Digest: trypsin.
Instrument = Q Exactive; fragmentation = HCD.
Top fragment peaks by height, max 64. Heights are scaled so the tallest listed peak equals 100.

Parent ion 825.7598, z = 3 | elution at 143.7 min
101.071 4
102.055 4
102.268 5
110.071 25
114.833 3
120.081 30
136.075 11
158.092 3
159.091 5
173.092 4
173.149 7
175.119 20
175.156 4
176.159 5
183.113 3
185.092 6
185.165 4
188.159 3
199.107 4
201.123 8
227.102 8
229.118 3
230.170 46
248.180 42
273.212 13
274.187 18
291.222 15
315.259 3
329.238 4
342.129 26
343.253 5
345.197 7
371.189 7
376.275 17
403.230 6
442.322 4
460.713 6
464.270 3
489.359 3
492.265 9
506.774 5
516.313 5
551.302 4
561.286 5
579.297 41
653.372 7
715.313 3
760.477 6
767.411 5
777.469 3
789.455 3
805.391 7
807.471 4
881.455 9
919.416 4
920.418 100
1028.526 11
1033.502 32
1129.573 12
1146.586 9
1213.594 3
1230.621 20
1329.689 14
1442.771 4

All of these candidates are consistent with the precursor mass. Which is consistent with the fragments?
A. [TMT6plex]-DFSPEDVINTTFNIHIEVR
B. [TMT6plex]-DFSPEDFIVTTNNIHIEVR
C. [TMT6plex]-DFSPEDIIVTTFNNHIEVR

Select C ([TMT6plex]-DFSPEDIIVTTFNNHIEVR). Matches (b and y ions) = 10 for A, 10 for B and 19 for C.

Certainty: 99%
Peaks accounted for: {"102.055": "immonium E", "110.071": "immonium H", "120.081": "immonium F", "158.092": "y1-17", "175.119": "y1", "183.113": "internal-VT-18", "185.092": "internal-SP", "199.107": "internal-PE-28", "201.123": "internal-VT", "227.102": "internal-PE", "229.118": "internal-DI", "230.170": "tag ion", "274.187": "y2", "342.129": "internal-PED", "345.197": "b1", "403.230": "y3", "464.270": "a2", "492.265": "b2", "516.313": "y4", "551.302": "a3", "561.286": "b3-18", "579.297": "b3", "653.372": "y5", "767.411": "y6", "805.391": "b5", "881.455": "y7", "920.418": "b6", "1028.526": "y8", "1033.502": "b7", "1129.573": "y9", "1146.586": "b8", "1213.594": "y10-17", "1230.621": "y10", "1329.689": "y11", "1442.771": "y12"}